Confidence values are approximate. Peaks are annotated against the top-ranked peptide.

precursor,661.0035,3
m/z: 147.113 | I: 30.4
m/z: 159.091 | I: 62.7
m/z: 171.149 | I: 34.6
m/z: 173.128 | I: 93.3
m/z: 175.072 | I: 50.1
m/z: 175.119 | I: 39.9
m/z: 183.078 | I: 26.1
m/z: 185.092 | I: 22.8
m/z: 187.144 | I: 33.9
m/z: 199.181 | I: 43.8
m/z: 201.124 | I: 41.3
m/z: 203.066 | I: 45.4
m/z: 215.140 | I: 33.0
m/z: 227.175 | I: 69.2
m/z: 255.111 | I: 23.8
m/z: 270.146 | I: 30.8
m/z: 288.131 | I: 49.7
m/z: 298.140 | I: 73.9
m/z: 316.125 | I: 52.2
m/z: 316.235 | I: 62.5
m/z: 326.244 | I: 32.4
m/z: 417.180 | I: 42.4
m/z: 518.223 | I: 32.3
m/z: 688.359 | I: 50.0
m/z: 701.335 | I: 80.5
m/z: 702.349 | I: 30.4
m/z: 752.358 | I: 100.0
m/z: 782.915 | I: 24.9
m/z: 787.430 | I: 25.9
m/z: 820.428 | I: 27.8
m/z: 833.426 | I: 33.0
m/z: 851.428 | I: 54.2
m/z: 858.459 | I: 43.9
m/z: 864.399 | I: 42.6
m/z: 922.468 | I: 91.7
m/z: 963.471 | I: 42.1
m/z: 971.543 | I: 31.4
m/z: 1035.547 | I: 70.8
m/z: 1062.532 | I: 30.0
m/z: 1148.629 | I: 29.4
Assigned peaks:
- y1 +K, 147.113
- y6, 752.358
- y7 +V, 851.428
- y8 +A, 922.468
- y9 +L, 1035.547
- y10 +I, 1148.629
- y13^2 +TWE, 782.915
- y14^2 +T, 833.426
- b2 +DS, 203.066
- b3-H2O, 298.140
- a2, 175.072
- int TTWE, 518.223
- immonium W, 159.091
Possible sequences: {"DSITTWEILAVSMSDK[+57.0215]K": "35%", "DSITTWEILAVSMSD[+57.0215]KK": "20%", "DSITTWEILAVSM[+57.0215]SDKK": "15%"}
Same sequence; the site is what is uncertain.
Observed mass: 1979.989 Da

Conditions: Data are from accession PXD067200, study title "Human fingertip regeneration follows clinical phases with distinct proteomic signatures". Organism of origin: Homo sapiens. Digestion of the proteins employed trypsin. The instrument used was Q Exactive HF.